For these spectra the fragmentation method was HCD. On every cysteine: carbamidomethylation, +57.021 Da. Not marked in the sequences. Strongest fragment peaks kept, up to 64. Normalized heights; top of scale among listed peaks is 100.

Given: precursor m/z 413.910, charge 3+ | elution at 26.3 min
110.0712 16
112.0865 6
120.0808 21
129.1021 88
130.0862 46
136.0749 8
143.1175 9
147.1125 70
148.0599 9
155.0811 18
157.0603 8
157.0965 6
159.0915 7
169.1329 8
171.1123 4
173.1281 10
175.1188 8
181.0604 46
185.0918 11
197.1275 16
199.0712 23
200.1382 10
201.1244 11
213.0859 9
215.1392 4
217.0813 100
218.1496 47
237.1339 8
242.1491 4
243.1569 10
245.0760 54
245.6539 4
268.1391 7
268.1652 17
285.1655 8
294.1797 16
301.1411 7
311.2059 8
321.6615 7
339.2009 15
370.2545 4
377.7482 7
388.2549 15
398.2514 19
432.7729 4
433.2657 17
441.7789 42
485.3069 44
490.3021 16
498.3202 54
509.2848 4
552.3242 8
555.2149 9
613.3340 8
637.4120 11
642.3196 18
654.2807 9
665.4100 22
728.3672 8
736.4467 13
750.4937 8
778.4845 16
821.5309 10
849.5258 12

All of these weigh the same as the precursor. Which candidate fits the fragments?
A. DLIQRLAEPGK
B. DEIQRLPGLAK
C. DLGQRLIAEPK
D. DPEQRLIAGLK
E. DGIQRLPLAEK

The answer is B. The counts of b and y ions that match are 1 for A, 11 for B, 1 for C, 3 for D and 1 for E.

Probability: 0.90
Identified fragments:
immonium R-NH3 112.0865
y1-H2O 129.1021
y1-NH3 130.0862
int. GL-CO 143.1175
y1 147.1125
int. PG 155.0811
int. GL 171.1123
y2-H2O 200.1382
y2-NH3 201.1244
a2 217.0813
y2 218.1496
int. IQ 242.1491
y5 2+ 243.1569
b2 245.0760
int. LPG 268.1652
int. QR 285.1655
b5 2+ 321.6615
int. PGLA 339.2009
y7 2+ 377.7482
y4 388.2549
int. IQR 398.2514
y8-NH3 2+ 433.2657
y8 2+ 441.7789
y5 485.3069
y9 2+ 498.3202
b5 642.3196